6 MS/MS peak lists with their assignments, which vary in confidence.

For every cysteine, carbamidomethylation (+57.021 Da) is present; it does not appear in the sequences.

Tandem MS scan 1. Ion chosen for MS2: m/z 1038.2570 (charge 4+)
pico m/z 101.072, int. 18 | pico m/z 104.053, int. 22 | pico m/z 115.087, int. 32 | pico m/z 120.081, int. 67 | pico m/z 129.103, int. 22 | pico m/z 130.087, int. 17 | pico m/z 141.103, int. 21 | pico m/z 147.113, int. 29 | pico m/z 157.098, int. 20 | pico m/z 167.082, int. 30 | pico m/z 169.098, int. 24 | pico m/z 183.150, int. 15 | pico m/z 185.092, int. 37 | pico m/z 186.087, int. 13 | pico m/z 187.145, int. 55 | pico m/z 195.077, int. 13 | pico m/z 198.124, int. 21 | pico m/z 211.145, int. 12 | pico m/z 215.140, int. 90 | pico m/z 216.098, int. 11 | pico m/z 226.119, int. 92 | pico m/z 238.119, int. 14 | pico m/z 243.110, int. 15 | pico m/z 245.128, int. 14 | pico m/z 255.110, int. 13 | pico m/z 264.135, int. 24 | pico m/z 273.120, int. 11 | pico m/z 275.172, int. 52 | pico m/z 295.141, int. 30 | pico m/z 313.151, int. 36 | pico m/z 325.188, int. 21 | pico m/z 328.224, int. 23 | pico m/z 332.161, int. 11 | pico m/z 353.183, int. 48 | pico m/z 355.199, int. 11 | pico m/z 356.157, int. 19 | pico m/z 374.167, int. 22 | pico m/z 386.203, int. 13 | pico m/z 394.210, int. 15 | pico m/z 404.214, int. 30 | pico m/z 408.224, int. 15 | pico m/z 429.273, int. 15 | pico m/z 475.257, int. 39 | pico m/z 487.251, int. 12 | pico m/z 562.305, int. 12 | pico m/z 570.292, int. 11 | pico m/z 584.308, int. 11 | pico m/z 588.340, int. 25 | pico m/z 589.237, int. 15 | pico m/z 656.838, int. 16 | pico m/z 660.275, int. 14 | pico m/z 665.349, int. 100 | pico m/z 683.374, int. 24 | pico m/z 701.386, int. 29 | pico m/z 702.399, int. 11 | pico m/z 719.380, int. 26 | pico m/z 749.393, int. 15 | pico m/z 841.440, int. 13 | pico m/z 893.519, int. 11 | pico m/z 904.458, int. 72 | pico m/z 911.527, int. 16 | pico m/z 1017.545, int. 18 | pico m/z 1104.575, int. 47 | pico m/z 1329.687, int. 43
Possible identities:
#1 TLITGSQPLPS[+79.9663]PLNASFNQGSMFPSPAPQSLGQMLAEGAK, probability 65%
#2 TLITGSQPLPSPLNAS[+79.9663]FNQGSMFPSPAPQSLGQMLAEGAK, probability 10%
#3 TLITGSQPLPSPLNASFNQGS[+79.9663]MFPSPAPQSLGQMLAEGAK, probability 10%
The doubt is over which residue is modified.
Matched peaks (top candidate):
mz,ion
101.072,imm Q
104.053,imm M
120.081,imm F
129.103,y1-H2O
130.087,y1-NH3
141.103,int(PA-CO)
147.113,y1
157.098,int(PS-CO)
167.082,int(PS-H2O)
169.098,int(PA)
183.150,int(PL-CO)
185.092,int(PS)
186.087,int(NA)
187.145,a2
198.124,int(QP-CO)
211.145,int(PL)
215.140,b2
216.098,int(SQ)
226.119,int(QP)
243.110,int(NQ)
245.128,int(FP)
255.110,int(GSQ-H2O)
273.120,int(GSQ)
275.172,y3
295.141,int(SQP-H2O)
313.151,int(SQP)
325.188,int(PLN)
328.224,b3
332.161,int(FPS)
353.183,int(PSPA)
374.167,int(TGSQ)
386.203,y4-H2O
394.210,int(PAPQ)
404.214,y4
429.273,b4
475.257,y5
588.340,y6
589.237,int(PS[+79.9663]PLN)
656.838,y13-NH3++
660.275,int(PS[+79.9663]PLNA)
665.349,y13++
683.374,b7-H2O
701.386,b7
719.380,y7
749.393,y15++
841.440,y17++
893.519,b9-H2O
904.458,y9
911.527,b9
1017.545,y10
1104.575,y11
1329.687,y13

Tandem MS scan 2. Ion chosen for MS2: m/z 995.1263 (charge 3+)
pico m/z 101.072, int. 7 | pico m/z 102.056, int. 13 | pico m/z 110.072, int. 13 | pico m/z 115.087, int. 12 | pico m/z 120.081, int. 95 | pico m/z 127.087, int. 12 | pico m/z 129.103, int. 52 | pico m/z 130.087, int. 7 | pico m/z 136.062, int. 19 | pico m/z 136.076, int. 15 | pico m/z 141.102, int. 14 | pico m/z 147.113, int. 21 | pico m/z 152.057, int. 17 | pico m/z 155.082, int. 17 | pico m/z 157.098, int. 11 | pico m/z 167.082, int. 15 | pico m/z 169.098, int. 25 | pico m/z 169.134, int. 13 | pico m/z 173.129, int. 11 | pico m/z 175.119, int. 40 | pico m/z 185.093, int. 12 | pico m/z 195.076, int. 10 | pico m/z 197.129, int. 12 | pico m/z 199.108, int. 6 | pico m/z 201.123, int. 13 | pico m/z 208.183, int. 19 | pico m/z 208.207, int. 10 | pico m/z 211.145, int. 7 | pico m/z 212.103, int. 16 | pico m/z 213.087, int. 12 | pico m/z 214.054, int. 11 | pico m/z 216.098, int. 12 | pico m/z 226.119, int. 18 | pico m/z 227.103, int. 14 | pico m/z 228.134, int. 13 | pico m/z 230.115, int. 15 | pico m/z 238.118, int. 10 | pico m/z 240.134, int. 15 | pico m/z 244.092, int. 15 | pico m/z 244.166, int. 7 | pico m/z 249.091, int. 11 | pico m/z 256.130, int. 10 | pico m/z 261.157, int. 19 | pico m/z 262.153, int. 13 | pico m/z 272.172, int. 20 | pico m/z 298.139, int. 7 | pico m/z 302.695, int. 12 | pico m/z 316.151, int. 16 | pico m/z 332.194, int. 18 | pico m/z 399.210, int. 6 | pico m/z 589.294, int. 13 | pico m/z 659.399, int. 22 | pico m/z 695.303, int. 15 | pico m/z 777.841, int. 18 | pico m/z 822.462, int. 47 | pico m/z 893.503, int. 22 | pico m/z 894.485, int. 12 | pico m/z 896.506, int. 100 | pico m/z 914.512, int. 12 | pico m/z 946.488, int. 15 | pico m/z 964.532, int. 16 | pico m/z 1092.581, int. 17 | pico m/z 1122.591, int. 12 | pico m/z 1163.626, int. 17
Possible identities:
#1 TM[+15.9949]MDGGSLPS[+79.9663]PTYTATIAQAAPSAIAAHR, probability 45%
#2 TM[+15.9949]MDGGS[+79.9663]LPSPTYTATIAQAAPSAIAAHR, probability 10%
#3 TM[+15.9949]MDGGSLPSPTYTAT[+79.9663]IAQAAPSAIAAHR, probability 10%
#4 TM[+15.9949]MDGGSLPSPTY[+79.9663]TATIAQAAPSAIAAHR, probability 10%
The doubt is over which residue is modified.
Matched peaks (top candidate):
mz,ion
101.072,imm Q
110.072,imm H
136.076,imm Y
175.119,y1
185.093,b2-CH4SO
249.091,b2
822.462,y8
893.503,y9
964.532,y10
1092.581,y11
1163.626,y12

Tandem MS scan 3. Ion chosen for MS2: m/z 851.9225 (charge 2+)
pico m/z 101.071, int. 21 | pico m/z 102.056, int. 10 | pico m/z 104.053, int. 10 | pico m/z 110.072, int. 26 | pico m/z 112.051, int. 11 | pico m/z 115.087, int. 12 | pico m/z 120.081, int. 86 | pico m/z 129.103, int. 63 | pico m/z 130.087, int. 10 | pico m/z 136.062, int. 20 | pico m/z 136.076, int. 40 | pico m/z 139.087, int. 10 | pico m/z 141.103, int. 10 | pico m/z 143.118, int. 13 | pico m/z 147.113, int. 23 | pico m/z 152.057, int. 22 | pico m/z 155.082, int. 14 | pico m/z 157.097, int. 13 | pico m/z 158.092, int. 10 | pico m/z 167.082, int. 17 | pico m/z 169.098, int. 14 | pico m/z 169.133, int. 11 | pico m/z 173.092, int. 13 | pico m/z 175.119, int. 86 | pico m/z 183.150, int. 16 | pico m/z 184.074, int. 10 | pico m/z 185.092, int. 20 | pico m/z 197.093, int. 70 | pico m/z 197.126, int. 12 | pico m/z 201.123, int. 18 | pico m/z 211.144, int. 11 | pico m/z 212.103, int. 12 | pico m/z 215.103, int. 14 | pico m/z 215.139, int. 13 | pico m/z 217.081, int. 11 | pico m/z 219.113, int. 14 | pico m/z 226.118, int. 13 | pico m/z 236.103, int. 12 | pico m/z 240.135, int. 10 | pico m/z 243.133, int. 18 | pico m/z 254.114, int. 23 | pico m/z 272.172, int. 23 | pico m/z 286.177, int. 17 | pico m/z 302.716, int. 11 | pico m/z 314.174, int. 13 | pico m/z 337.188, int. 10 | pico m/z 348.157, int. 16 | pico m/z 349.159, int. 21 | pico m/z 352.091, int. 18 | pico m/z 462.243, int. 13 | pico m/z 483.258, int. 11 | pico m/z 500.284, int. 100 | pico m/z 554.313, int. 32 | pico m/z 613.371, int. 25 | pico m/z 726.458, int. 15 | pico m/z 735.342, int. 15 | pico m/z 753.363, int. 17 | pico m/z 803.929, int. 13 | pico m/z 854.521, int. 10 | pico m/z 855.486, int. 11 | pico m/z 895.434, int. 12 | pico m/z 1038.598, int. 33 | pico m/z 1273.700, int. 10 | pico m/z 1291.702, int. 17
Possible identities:
#1 [+42.0106]-TAVPSS[+79.9663]PSQLLPLDR, probability 90%
#2 [+42.0106]-TAVPS[+79.9663]SPSQLLPLDR, probability 5%
The doubt is over which residue is modified.
Backbone bonds with an ion: 8 of 14
Residues the ladder does not order: T1-A2, P4-S6, P7-S8, P12-D14
Matched peaks (top candidate):
mz,ion
101.071,imm Q
158.092,y1-NH3
175.119,y1
197.093,b2-H2O
215.103,b2
286.177,a3
314.174,b3
352.091,int(PSS[+79.9663])
483.258,y4-NH3
500.284,y4
554.313,y10-H3PO4++
613.371,y5
726.458,y6
854.521,y7
1038.598,y9
1291.702,y12-H3PO4

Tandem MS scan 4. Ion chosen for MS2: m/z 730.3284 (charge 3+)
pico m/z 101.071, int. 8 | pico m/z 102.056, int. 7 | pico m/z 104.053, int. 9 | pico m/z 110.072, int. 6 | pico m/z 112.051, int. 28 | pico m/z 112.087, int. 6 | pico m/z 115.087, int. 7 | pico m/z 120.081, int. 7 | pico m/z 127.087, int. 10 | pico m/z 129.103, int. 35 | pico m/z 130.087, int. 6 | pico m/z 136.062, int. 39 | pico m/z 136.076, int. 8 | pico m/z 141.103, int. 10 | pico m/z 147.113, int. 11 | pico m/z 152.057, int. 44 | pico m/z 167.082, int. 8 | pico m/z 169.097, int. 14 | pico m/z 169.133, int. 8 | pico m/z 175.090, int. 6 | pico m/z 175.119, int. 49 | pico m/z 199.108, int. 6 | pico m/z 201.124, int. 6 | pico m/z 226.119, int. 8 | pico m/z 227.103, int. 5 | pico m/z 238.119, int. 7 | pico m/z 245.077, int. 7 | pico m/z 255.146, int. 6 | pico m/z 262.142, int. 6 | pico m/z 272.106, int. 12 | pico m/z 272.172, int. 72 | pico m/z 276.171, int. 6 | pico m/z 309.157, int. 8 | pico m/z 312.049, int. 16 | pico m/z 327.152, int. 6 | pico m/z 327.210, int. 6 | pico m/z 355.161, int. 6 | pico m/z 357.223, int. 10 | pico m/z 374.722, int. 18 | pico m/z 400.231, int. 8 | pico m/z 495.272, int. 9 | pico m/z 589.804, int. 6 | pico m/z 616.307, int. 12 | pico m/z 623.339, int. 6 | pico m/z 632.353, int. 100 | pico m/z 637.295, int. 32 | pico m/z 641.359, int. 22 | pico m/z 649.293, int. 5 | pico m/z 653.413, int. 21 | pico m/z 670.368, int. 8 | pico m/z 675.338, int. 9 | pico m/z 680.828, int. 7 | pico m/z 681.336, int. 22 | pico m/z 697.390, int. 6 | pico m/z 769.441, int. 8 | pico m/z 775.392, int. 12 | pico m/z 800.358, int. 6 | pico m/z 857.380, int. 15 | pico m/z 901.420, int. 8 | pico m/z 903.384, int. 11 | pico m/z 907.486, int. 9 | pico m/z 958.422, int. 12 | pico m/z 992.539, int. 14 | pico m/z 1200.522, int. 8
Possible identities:
#1 KALVESS[+79.9663]PPPAEGDDSEGAPR, probability 75%
#2 KALVES[+79.9663]SPPPAEGDDSEGAPR, probability 25%
The doubt is over which residue is modified.
Matched peaks (top candidate):
mz,ion
102.056,imm E
112.087,imm R-NH3
175.119,y1
226.119,int(GAP)
255.146,y2-NH3
272.172,y2
355.161,int(PAEG)
400.231,y4
616.307,y6
623.339,b13-H3PO4++
649.293,y13++
697.390,b7-H3PO4
903.384,y9
1200.522,y12

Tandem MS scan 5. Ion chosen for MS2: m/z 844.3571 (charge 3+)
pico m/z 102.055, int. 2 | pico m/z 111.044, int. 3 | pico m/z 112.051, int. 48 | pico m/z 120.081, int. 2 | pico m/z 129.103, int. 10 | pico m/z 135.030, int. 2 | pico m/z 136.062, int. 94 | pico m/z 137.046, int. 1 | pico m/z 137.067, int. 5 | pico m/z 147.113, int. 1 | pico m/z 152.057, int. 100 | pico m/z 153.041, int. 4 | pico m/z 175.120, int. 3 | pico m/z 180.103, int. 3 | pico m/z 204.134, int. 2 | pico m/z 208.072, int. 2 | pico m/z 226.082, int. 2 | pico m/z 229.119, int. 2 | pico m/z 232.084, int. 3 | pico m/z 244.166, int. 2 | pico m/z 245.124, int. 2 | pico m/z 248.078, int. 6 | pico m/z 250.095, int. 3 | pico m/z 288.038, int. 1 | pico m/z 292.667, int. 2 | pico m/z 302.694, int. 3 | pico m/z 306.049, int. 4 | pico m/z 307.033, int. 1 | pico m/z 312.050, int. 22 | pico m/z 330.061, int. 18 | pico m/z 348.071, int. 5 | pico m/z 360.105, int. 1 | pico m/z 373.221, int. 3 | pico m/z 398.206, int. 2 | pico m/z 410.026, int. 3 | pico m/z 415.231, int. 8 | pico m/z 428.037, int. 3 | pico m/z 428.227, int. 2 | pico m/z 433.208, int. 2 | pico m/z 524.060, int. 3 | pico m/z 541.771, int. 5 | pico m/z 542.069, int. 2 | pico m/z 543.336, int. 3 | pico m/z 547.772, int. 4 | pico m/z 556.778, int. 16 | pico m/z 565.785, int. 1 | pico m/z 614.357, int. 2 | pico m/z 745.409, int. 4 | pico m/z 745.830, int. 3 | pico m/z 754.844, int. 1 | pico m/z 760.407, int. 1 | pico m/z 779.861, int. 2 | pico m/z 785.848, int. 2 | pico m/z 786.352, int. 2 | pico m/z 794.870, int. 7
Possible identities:
#1 KLMAATQEES[+79.9663]DEEMEDAKPNGK, probability 35%
#2 KLMAAT[+79.9663]QEESDEEMEDAKPNGK, probability 25%
The doubt is over which residue is modified.
Matched peaks (top candidate):
mz,ion
102.055,imm E
129.103,y1-H2O
147.113,y1
204.134,y2
373.221,b3
398.206,y4-NH3
415.231,y4
428.227,b8-H2O++
614.357,y6

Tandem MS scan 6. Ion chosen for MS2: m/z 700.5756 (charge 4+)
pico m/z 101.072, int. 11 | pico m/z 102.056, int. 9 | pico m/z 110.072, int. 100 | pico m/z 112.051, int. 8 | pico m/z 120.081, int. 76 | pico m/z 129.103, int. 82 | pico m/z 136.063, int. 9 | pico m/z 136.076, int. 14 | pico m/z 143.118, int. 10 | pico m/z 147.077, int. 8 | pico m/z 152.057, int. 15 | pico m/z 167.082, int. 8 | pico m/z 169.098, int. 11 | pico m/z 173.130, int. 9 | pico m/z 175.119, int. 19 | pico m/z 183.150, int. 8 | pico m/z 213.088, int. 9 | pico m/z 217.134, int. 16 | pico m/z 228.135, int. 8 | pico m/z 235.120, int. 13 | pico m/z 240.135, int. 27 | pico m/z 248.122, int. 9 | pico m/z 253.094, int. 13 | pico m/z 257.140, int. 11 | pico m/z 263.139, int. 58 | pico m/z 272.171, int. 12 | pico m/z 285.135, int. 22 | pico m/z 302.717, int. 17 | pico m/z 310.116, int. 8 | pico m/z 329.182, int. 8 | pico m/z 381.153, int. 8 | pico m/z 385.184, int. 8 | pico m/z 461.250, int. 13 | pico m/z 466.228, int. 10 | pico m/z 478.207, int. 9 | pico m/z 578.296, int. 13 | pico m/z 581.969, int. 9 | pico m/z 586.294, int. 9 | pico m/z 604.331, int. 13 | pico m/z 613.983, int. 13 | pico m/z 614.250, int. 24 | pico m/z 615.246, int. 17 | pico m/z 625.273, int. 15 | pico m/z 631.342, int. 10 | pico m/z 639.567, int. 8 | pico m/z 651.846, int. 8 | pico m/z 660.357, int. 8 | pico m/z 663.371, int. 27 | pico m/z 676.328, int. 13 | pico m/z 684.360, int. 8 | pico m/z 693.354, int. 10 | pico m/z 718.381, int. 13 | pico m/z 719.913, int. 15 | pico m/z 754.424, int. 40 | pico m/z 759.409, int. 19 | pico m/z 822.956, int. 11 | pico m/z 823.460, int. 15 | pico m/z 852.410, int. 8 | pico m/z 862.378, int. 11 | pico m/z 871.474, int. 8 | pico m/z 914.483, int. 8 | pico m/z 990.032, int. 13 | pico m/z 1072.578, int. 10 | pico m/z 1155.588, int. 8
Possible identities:
#1 FPDHGAPAS[+79.9663]PHS[+79.9663]LPRPSGLSGISQAR, probability 90%
Backbone bonds with an ion: 9 of 25
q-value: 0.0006
Residues the ladder does not order: F1-A6, P7-S9, P10-S12, P14-R15, P16-L19, G21-I22, S23-A25
Matched peaks:
mz,ion
101.072,imm Q
110.072,imm H
120.081,imm F
175.119,y1
217.134,a2
240.135,int(APA)
310.116,int(DHG)
329.182,int(ISQ)
381.153,int(DHGA)
461.250,y4
478.207,int(PDHGA)
613.983,y17+++
625.273,b6
631.342,y6
663.371,y13++
718.381,y7
719.913,y14++
754.424,y15-H3PO4++
822.956,y16-H3PO4++
823.460,y16-H3PO4++ 13C
862.378,b9-H3PO4
871.474,y9-NH3
1072.578,y11

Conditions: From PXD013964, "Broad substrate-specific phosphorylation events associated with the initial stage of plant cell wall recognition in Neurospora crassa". The sample under study is from Neurospora crassa. Digestion was done with trypsin. The spectra were recorded on Q Exactive.